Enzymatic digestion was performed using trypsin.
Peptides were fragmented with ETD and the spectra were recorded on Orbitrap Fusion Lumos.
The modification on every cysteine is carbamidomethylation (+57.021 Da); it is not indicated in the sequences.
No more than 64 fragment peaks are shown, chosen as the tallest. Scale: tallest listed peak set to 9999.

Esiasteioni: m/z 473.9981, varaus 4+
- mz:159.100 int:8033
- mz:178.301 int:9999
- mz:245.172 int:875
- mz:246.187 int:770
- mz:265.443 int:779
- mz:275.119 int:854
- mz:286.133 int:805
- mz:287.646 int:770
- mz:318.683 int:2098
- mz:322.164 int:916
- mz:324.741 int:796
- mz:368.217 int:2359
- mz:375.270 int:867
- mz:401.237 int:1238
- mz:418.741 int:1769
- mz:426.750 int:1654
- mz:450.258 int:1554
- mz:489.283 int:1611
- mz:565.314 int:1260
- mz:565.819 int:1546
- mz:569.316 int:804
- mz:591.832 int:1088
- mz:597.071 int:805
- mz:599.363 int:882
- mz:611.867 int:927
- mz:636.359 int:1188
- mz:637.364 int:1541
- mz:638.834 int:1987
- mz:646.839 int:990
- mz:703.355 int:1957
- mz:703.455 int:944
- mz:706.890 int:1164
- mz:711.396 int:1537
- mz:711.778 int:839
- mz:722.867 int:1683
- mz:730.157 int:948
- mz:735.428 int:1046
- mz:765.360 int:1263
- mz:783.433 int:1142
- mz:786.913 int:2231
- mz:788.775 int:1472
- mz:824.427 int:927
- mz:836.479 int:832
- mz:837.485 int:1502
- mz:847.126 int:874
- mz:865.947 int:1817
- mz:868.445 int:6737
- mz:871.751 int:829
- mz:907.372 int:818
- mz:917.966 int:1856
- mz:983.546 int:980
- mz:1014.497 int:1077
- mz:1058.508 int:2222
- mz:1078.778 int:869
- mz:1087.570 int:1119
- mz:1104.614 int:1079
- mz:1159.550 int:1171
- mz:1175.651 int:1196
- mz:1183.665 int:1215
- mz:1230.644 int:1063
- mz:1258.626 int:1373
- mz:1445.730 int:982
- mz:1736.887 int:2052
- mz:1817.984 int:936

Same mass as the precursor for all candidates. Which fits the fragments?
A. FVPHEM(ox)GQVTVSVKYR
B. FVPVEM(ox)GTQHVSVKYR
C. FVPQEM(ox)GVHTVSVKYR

Option: C; peptide: FVPQEM(ox)GVHTVSVKYR.

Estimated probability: 99%
Explained peaks: z1 159.100, z5++ 318.683, z2 322.164, z6++ 368.217, z7++ 418.741, z3 450.258, c4 489.283, z10++ 565.314, z10++ isotope 565.819, z5 636.359, z5+H 637.364, z11++ 638.834, z12++ 703.355, c13++ 722.867, z6 735.428, c6 765.360, c14++ 786.913, z7 836.479, z7+H 837.485, c15++ 868.445, c9 1058.508, c10 1159.550, c11 1258.626